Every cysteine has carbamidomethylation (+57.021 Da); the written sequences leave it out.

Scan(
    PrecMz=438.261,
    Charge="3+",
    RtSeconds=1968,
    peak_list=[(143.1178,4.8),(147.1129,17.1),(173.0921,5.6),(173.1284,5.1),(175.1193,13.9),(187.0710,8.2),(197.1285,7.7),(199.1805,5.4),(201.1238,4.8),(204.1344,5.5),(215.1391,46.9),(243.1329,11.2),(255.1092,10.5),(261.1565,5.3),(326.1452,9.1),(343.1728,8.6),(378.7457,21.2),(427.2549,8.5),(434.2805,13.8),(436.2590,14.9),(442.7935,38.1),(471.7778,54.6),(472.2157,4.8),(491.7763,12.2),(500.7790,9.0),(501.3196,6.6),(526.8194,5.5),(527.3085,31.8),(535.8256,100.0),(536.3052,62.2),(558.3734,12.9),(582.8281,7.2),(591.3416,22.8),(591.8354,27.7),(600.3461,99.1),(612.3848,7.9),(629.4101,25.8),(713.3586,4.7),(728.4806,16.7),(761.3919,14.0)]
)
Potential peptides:
- LEADRVAALRAK (secure)
Chemical formula: C56H101N19O17; Monoisotopic mass: 1311.7623 Da; Cleavages seen: 7 of 11; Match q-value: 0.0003; Taxon: Equus caballus; Precursor neutral mass: 1311.761 Da
Fragment assignments: 147.1129 (y1+); 187.0710 (AD internal); 201.1238 (y2-NH3+); 215.1391 (a2+); 243.1329 (b2+); 343.1728 (ADR internal); 434.2805 (y8-NH3++); 442.7935 (y8++); 472.2157 (EADR internal); 526.8194 (y10-H2O++); 527.3085 (y10-NH3++); 535.8256 (y10++); 558.3734 (y5+); 591.3416 (y11-H2O++); 591.8354 (y11-NH3++); 600.3461 (y11++); 612.3848 (y6-NH3+); 629.4101 (y6+); 728.4806 (y7+)

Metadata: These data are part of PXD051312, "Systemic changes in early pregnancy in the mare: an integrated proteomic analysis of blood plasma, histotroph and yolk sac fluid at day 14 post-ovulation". Species: Equus caballus. Proteolysis: trypsin. The data were collected using HCD fragmentation.